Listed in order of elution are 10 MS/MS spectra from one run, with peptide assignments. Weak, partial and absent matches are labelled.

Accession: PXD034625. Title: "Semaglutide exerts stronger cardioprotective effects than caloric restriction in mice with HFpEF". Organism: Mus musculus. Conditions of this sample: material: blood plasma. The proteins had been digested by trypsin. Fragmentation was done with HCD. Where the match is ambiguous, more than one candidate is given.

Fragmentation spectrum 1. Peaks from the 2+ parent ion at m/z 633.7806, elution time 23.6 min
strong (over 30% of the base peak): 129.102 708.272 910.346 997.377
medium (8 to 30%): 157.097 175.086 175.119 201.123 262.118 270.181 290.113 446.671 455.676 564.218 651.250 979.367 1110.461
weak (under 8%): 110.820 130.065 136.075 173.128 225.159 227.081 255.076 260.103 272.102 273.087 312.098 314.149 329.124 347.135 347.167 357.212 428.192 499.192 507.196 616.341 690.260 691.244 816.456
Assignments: y1 +R 175.12, y3 +GD 347.17, y4 +C(cam) 507.20, y5 +G 564.22, y6 +S 651.25, y7 +G 708.27, y8 +W(ox) 910.35, y8^2+ 455.68, y9 +S 997.38, y9^2+ 499.19, y10 +I 1110.46, b2 +GV 157.10, b3 +I 270.18, b4 +S 357.21, y7-18 690.26, y7-17 691.24, y8-18^2+ 446.67, y9-18 979.37, a2 129.10, int(IS-28) 173.13, int(IS) 201.12, int(W(ox)G) 260.10, int(SW(ox)-28) 262.12, int(SW(ox)-18) 272.10, int(SW(ox)) 290.11, int(SW(ox)G-18) 329.12, int(SW(ox)G) 347.14
Candidate: GVISW(ox)GSGC(cam)GDR
Confidence: high, 90%
Not ruled out: none
Theoretical neutral mass: 1265.5459 Da; Precursor error: +0.6 ppm; Bonds covered: 9 of 11; Protein match: Coagulation factor XII (F12, Q80YC5); Residues: 564-575; Observed mass: 1265.547 Da

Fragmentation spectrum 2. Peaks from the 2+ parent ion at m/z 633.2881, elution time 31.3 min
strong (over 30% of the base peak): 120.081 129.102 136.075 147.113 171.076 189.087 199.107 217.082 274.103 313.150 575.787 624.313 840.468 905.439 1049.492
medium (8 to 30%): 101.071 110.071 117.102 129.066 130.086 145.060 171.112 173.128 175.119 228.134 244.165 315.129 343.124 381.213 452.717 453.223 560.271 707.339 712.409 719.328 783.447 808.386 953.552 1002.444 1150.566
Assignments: none
Candidate: no reliable match
Observed mass: 1264.562 Da

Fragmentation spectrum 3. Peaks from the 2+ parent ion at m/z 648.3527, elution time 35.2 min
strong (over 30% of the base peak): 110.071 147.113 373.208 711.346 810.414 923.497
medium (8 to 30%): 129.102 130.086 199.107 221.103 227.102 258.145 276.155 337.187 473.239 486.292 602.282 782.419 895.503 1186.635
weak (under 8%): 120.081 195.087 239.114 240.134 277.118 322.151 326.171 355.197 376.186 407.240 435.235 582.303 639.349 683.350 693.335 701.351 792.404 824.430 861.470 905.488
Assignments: y1 +K 147.11, y2 +E 276.16, y3 +P 373.21, y4 +L 486.29, y7 +FEV 861.47, b2 +HT 239.11, b3 +T(-h2o) 322.15, b4 +I 435.24, b5 +F 582.30, b6 +E 711.35, b7 +V 810.41, b8 +L 923.50, y1-18 129.10, y1-17 130.09, y2-18 258.15, y3-18 355.20, b2-18 221.10, b6-18 693.34, b7-18 792.40, b8-18 905.49, a4 407.24, a6 683.35, a7 782.42, a8 895.50, prec-18^2+ 639.35, int(PE-28) 199.11, int(PE) 227.10, int(FE) 277.12, int(FEV) 376.19, int(T(-h2o)IFE) 473.24, immonium H 110.07, immonium F 120.08
Candidate: HTT(-h2o)IFEVLPEK
Confidence: low, 55%
Not ruled out: HT(-h2o)TIFEVLPEK, very low, 30%
The fragments leave the site open.
Observed mass: 1294.691 Da

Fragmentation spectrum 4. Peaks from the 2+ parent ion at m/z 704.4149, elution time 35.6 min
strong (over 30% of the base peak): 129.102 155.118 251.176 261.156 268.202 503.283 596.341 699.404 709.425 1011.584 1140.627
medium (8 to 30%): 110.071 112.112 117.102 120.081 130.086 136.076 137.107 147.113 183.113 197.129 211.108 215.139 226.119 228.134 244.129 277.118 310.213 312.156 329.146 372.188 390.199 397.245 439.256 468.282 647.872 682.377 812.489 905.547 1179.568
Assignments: y1 +K 147.11, y2 +N 261.16, y3 +E 390.20, y4 +I 503.28, y6 +PV 699.40, y7 +L 812.49, y9 +AQ 1011.58, y10 +E 1140.63, b2 +(+26)-LK 268.20, b3 +E 397.25, b4 +A 468.28, b5 +Q 596.34, b6 +L 709.43, b8 +PV 905.55, y1-18 129.10, y1-17 130.09, y2-17 244.13, y3-18 372.19, y6-17 682.38, b2-17 251.18, a1 112.11, int(PV) 197.13, int(LPV) 310.21, int(EAQ) 329.15, int(PVIE) 439.26
Candidate: (+26)-LKEAQLPVIENK
Confidence: high, 90%
Not ruled out: none
Theoretical neutral mass: 1406.8133 Da; Precursor error: +1.4 ppm; Bonds covered: 9 of 11; Protein match: Plasminogen (Plg, P20918); Residues: 718-729; Observed mass: 1406.815 Da

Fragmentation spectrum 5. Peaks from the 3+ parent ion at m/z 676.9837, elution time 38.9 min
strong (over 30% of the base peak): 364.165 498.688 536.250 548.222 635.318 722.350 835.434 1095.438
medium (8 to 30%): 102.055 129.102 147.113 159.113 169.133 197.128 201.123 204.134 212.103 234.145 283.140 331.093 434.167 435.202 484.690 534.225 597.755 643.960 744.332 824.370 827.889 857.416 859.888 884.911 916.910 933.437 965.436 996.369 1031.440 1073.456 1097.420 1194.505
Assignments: y1 +K 147.11, y2 +G 204.13, y3 +C(cam) 364.17, y4 +A 435.20, y5 +T 536.25, y6 +V 635.32, y7 +S 722.35, y8 +L 835.43, y15^2+ 824.37, y16^2+ +A 859.89, y17^2+ +N 916.91, y18^2+ +P 965.44, y18^3+ 643.96, b2 +VP 197.13, b10 1095.44, b11 +V 1194.51, y1-18 129.10, y16-64^2+ 827.89, y17-64^2+ 884.91, y18-64^2+ 933.44, b10-64 1031.44, a2 169.13, int(LS) 201.12, int(PN) 212.10, int(PNA) 283.14, immonium E 102.06
Candidate: VPNAM(ox)SVNDEVLSVTAC(cam)GK plus a sodium ion in place of a proton (+21.982 Da), site not determined
Confidence: high, 90%
Not ruled out: none
Protein match: Murinoglobulin-1 (Mug1, P28665); Residues: 235-253; Observed mass: 2027.929 Da

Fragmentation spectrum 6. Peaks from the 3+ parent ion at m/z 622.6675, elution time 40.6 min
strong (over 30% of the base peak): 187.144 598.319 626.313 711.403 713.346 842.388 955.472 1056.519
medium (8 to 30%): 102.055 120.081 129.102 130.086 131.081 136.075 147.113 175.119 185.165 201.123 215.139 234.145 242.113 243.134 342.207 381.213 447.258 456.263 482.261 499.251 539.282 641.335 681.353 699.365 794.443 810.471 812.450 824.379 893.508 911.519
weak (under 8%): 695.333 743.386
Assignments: y1 +K 147.11, y2 +S 234.15, y3 +F 381.21, y4 +T 482.26, y5 +G 539.28, y6 +S 626.31, y7 +S 713.35, y8 +E 842.39, y9 +I 955.47, y10 +T 1056.52, b2 +(+26)-SQ 242.11, b4 +KE 499.25, b5 +V 598.32, b6 +L 711.40, b7 +V 810.47, b8 +T 911.52, b8^2+ 456.26, b14^2+ 743.39, y1-18 129.10, y1-17 130.09, y7-18 695.33, y8-18 824.38, b8-18 893.51, b8-18^2+ 447.26, int(TI-28) 187.14, int(VT) 201.12, int(TI) 215.14, int(IE) 243.13, immonium E 102.06, immonium F 120.08
Candidate: (+26)-SQKEVLVTIESSGTFSK
Confidence: moderate, 80%
Not ruled out: none
Observed mass: 1864.981 Da

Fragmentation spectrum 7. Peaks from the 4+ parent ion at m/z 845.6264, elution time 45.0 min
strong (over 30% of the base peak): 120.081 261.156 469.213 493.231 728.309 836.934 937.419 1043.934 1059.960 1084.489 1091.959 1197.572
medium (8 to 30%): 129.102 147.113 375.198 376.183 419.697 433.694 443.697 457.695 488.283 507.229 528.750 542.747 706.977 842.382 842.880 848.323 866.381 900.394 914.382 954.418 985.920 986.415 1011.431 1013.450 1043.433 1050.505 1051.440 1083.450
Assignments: y1 +K 147.11, y2 +N 261.16, y3 +N 375.20, y4 +I 488.28, y14^2+ 842.38, y17^2+ +GDD 985.92, y18^2+ +N(deam) 1043.43, y19^2+ +P 1091.96, y19^3+ 728.31, b8 914.38, b8^2+ 457.70, b9 +V 1013.45, b9^2+ 507.23, b10 +A 1084.49, b10^2+ 542.75, b11 +L 1197.57, y1-18 129.10, y18-64^2+ 1011.43, y19-64^2+ 1059.96, y19-17^2+ 1083.45, immonium F 120.08, y14^2+ isotope 842.88, y17^2+ isotope 986.42, y18^2+ isotope 1043.93
Candidate: FPSLHGDC(cam)VALPN(deam)GDDGEC(cam)RGNLFM(ox)DINNK
Confidence: low, 50%
Not ruled out: FPSLHGDC(cam)VALPNGDDGEC(cam)RGN(deam)LFM(ox)DINNK, very low, 25%; FPSLHGDC(cam)VALPNGDDGEC(cam)RGNLFM(ox)DIN(deam)NK, very low, 5%
The fragments leave the site open.
Protein match: Kininogen-1 (Kng1, O08677); Residues: 210-239; Observed mass: 3378.476 Da

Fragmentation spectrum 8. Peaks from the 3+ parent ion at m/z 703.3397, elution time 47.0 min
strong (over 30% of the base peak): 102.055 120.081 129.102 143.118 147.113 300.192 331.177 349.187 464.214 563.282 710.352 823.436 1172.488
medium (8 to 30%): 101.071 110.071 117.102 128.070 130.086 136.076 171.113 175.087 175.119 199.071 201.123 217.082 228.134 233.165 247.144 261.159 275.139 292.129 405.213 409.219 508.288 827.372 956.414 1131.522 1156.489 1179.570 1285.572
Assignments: y1 +K 147.11, y2 +W(ox) 349.19, y3 +D 464.21, y4 +V 563.28, y5 +F 710.35, y6 +I 823.44, b2 +AV 171.11, b4 +TH 409.22, b5 +V 508.29, b8 +GM(ox)D 827.37, b9 +E 956.41, b11 +SE 1172.49, b12 +I 1285.57, y1-18 129.10, y1-17 130.09, y2-18 331.18, a2 143.12, int(ES-18) 199.07, int(VT) 201.12, int(ES) 217.08, int(IF-28) 233.17, int(FV) 247.14, int(IF) 261.16, immonium E 102.06, immonium H 110.07, immonium F 120.08
Candidate: AVTHVGM(ox)DESEIIFVDW(ox)K
Confidence: high, 90%
Not ruled out: none
Theoretical neutral mass: 2106.9932 Da; Precursor error: +1.9 ppm; Bonds covered: 12 of 17; Observed mass: 2106.997 Da

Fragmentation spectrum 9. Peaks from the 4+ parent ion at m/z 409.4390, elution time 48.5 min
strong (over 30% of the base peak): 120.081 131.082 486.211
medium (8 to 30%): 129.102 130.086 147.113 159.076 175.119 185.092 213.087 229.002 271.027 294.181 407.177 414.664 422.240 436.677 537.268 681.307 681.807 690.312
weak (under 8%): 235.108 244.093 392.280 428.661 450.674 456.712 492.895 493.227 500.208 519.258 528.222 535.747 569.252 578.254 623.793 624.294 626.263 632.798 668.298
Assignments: y1 +K 147.11, y2 +F 294.18, y4 +GA 422.24, y12^2+ 632.80, b2 +SA 159.08, b7 690.31, y1-18 129.10, y1-17 130.09, y12-18^2+ 623.79, y13-18^2+ 681.31, a2 131.08, int(PD-28) 185.09, int(PD) 213.09, immonium F 120.08, y12-18^2+ isotope 624.29, y13-18^2+ isotope 681.81
Candidate: SAPDFTATAVVDGAFK, carrying a calcium ion in place of two protons (+37.947 Da) at an undetermined site
Confidence: low, 40%
Not ruled out: none
Observed mass: 1633.727 Da

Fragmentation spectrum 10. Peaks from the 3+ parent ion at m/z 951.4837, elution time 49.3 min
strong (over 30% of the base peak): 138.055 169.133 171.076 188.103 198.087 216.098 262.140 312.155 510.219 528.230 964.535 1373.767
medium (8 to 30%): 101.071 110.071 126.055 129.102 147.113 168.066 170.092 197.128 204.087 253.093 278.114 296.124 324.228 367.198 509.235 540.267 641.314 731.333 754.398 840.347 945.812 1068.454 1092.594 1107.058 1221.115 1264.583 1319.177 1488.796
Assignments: none
Candidate: no peptide assigned
Observed mass: 2851.429 Da